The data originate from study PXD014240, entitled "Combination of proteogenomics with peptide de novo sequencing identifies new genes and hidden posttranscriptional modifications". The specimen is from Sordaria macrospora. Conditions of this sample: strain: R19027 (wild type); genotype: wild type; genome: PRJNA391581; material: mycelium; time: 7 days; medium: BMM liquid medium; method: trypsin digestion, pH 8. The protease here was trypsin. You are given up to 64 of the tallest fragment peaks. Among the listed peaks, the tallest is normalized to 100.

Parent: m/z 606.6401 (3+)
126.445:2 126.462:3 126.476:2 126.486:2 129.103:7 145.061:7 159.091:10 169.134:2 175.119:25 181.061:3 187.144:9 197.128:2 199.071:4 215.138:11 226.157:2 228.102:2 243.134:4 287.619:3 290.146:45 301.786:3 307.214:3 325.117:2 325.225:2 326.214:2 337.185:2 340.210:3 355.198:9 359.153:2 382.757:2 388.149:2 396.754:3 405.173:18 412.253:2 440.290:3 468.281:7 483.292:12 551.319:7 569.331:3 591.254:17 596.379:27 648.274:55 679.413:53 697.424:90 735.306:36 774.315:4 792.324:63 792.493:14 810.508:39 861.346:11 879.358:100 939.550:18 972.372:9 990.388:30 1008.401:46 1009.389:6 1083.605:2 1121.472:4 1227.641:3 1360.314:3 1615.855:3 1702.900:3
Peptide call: KPVSALTIESGSGWDDR [almost certain, 99%]
Modifications: none | Chemical formula: C78H124N22O28 | Calculated mass: 1816.8955 Da | Precursor error: +1.6 ppm | Bond coverage: 15 of 16 | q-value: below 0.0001 | Source protein: Peptide hydrolase (SMACR_04453, A0A8S9A121) | Protein's organism: Sordaria macrospora | Neutral mass: 1816.898 Da
Matched peaks:
126.445 2 ?
126.462 3 ?
126.476 2 ?
126.486 2 ?
129.103 7 ?
145.061 7 int SG
159.091 10 imm. W
169.134 2 int PV-CO
175.119 25 y1
181.061 3 ?
187.144 9 int LT-CO
197.128 2 int PV
199.071 4 ?
215.138 11 int LT
226.157 2 b2
228.102 2 ?
243.134 4 int IE
287.619 3 y4-NH3^2
290.146 45 y2
301.786 3 ?
307.214 3 b3-H2O
325.117 2 ?
325.225 2 b3
326.214 2 ?
337.185 2 ?
340.210 3 b7-H2O^2
355.198 9 int PVSA
359.153 2 y6-H2O^2
382.757 2 ?
388.149 2 y3-NH3
396.754 3 b8-H2O^2
405.173 18 y3
412.253 2 b4
440.290 3 ?
468.281 7 int PVSAL
483.292 12 b5
551.319 7 ?
569.331 3 int PVSALT
591.254 17 y4
596.379 27 b6
648.274 55 y5
679.413 53 b7-H2O
697.424 90 b7
735.306 36 y6
774.315 4 y7-H2O
792.324 63 y7
792.493 14 b8-H2O
810.508 39 b8
861.346 11 y8-H2O
879.358 100 y8
939.550 18 b9
972.372 9 ?
990.388 30 y9-H2O
1008.401 46 y9
1009.389 6 ?
1083.605 2 b11
1121.472 4 ?
1227.641 3 ?
1360.314 3 ?
1615.855 3 ?
1702.900 3 ?